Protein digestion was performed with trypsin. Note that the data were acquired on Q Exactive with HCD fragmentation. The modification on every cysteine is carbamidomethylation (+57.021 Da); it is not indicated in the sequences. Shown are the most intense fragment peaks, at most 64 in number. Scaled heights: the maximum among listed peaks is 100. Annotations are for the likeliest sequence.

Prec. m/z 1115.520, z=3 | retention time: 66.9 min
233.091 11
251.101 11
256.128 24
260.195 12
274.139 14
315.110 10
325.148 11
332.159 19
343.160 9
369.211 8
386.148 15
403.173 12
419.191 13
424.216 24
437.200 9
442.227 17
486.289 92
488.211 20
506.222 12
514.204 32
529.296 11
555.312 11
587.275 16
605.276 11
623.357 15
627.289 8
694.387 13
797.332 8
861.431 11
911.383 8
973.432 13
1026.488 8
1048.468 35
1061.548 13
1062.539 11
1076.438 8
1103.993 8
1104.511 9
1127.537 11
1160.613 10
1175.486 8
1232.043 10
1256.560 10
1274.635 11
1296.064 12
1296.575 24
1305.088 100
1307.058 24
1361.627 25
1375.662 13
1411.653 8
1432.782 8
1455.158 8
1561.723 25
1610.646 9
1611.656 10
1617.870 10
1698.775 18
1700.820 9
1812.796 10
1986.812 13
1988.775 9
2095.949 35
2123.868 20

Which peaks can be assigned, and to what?
y2 +LK 260.195
y4 +PE 486.289
y5 +H 623.357
y6 +A 694.387
y9 +CTA 1026.488
y10 +T 1127.537
y11 +F 1274.635
y12 +T 1375.662
y14 +GE 1561.723
y15 +H 1698.775
y16 +N 1812.796
y18 +PW 2095.949
y18^2 1048.468
y22^2 1256.560
y23^2 +P 1305.088
y24^2 +L 1361.627
b2 +YS 251.101
b4 +VS 437.200
y19-NH3^2 1103.993
y23-H2O^2 1296.064
y23-NH3^2 1296.575
b2-H2O 233.091
b3-H2O 332.159
b4-H2O 419.191
b5-H2O 506.222
int SVS-H2O 256.128
int SVS 274.139
int PGC 315.110
int PGCA 386.148
int PGCAQ 514.204

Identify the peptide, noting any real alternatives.
YSVSSVLPGCAQPWNHGETFTCTAAHPELK
Match probability: 0.99